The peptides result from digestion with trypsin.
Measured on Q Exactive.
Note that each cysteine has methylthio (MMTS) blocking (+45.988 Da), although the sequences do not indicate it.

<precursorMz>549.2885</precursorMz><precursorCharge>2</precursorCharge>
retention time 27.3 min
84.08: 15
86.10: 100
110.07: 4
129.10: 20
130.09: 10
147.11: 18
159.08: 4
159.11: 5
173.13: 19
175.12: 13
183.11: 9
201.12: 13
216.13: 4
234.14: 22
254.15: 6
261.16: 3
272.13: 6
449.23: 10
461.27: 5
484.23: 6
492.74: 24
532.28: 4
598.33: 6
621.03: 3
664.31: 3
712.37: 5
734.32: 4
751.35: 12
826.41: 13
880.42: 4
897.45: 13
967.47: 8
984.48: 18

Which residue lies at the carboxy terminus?
K = lysine.

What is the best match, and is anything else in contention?
ISANNHNISK
Posterior probability: 99%

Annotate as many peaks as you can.
84.08 is imm. K-NH3; 86.10 is imm. L/I; 110.07 is imm. H; 129.10 is y1-H2O; 130.09 is y1-NH3; 147.11 is y1; 159.08 is int(SA); 173.13 is a2; 183.11 is b2-H2O; 201.12 is b2; 216.13 is y2-H2O; 234.14 is y2; 254.15 is b3-H2O; 449.23 is y8²⁺; 461.27 is y4; 484.23 is y9-NH3²⁺; 492.74 is y9²⁺; 598.33 is y5; 712.37 is y6; 734.32 is b7-NH3; 751.35 is b7; 826.41 is y7; 880.42 is y8-NH3; 897.45 is y8; 984.48 is y9